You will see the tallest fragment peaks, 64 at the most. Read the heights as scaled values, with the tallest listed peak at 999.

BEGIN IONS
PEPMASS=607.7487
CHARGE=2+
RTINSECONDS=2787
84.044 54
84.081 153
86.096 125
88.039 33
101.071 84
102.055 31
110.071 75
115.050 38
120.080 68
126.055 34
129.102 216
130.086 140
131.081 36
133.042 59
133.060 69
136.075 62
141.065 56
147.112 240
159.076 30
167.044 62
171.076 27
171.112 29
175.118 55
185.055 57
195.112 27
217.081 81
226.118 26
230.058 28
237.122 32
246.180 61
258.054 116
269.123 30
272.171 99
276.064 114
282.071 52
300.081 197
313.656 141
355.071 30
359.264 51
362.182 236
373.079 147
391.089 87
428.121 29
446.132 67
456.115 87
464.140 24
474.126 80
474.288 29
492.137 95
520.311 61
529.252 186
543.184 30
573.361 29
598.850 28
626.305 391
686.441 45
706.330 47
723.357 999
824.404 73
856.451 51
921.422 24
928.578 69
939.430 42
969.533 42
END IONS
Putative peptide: (fo)-SC(cam)DTPPPC(cam)PR (confidence 0.80); S(fo)C(cam)DTPPPC(cam)PR (confidence 0.10)
The peaks do not settle the modification site.
Protein: Immunoglobulin heavy constant gamma 3 (IGHG3, P01860)
Ion assignments (best match): 88.04 -> a1, 133.04 -> imm(C(cam)), 175.12 -> y1, 195.11 -> internal PP, 217.08 -> internal DT, 258.05 -> b2-18, 272.17 -> y2, 276.06 -> b2, 313.66 -> y5(2+), 362.18 -> y6(2+), 373.08 -> b3-18, 391.09 -> b3, 464.14 -> a4, 474.13 -> b4-18, 492.14 -> b4, 529.25 -> y4, 626.31 -> y5, 706.33 -> y6-17, 723.36 -> y6, 824.40 -> y7, 921.42 -> y8-18, 939.43 -> y8

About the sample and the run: Organism of origin: Homo sapiens. Conditions of this sample: material: wound fluid; clinical group: fingertip amputation wound; treatment: silicone finger cap. The protein sample was treated with trypsin for digestion. The experiment used Q Exactive HF as its mass spectrometer.